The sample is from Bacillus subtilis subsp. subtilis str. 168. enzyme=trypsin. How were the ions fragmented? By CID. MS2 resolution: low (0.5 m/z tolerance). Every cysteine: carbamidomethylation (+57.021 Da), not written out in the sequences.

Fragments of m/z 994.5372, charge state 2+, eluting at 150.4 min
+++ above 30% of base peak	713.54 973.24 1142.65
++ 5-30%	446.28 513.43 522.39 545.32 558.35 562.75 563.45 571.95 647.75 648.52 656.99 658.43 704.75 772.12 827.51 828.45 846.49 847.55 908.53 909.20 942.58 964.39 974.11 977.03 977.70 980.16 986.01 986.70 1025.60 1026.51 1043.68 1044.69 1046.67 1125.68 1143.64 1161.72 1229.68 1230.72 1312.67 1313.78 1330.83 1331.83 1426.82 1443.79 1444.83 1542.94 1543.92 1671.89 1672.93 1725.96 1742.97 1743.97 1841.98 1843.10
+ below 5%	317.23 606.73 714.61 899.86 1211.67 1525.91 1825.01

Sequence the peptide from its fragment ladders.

Neutral precursor mass: 1987.060 Da, from m/z 994.5372 at charge 2+.

Reading the y ions from the C-terminus, with water plus a proton (19.018) as the start:
y? 317.23: +298.21 = an unassigned stretch
y? 446.28: +129.05 = E
y? 545.32: +99.04 = V
y? 658.43: +113.11 = L/I
y? 846.49: +188.06 = a gap (could be G + M, or S + T, in either order)
y? 1046.67: +200.18 = a gap (could be A + E, or L/I + S, or T + V, in either order)
y? 1161.72: +115.05 = D
Remaining mass between the last y ion and MH+: 826.35 = an unassigned stretch

For the b series, read from the N-terminus and start from a proton (1.007):
b? 558.35: +557.34 = an unassigned stretch
b? 827.51: +269.16 = a gap (could be L/I + R, in either order)
b? 942.58: +115.07 = D
b? 1043.68: +101.10 = T
b? 1142.65: +98.97 = V
b? 1229.68: +87.03 = S
b? 1330.83: +101.15 = T
b? 1443.79: +112.96 = L/I
b? 1542.94: +99.15 = V
b? 1671.89: +128.95 = E
b? 1742.97: +71.08 = A
b? 1841.98: +99.01 = V
Gap from the last b ion to MH+ - H2O: 128.08 = K/Q

From these steps alone: [557.34 Da][269.16 Da]DTVSTLVEAV(K/Q). Any L could be I.

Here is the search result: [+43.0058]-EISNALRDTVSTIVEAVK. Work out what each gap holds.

The gap of 557.34 is [+43.0058]-EISNA, calculated 557.245.
The gap of 269.16 is LR, calculated 269.185.
Total: 1987.059 Da calculated, 1987.060 Da from the precursor.

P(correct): 0.90
Interpreted peaks: 317.23 y3 | 446.28 y4 | 522.39 b9^2 | 545.32 y5 | 558.35 b5 | 571.95 b10^2 | 658.43 y6 | 713.54 b13-H2O^2 | 772.12 b14^2 | 827.51 b7 | 828.45 b7 iso1 | 846.49 y8 | 847.55 y8 iso1 | 908.53 y17^2 | 942.58 b8 | 1025.60 b9-H2O | 1043.68 b9 | 1044.69 b9 iso1 | 1046.67 y10 | 1125.68 b10-NH3 | 1142.65 b10 | 1143.64 b10 iso1 | 1161.72 y11 | 1211.67 b11-H2O | 1229.68 b11 | 1230.72 b11 iso1 | 1312.67 b12-H2O | 1313.78 b12-H2O iso1 | 1330.83 b12 | 1331.83 b12 iso1 | 1426.82 b13-NH3 | 1443.79 b13 | 1444.83 b13 iso1 | 1525.91 b14-NH3 | 1542.94 b14 | 1543.92 b14 iso1 | 1671.89 b15 | 1672.93 b15 iso1 | 1725.96 b16-NH3 | 1742.97 b16 | 1743.97 b16 iso1 | 1825.01 b17-NH3 | 1841.98 b17 | 1843.10 b17 iso1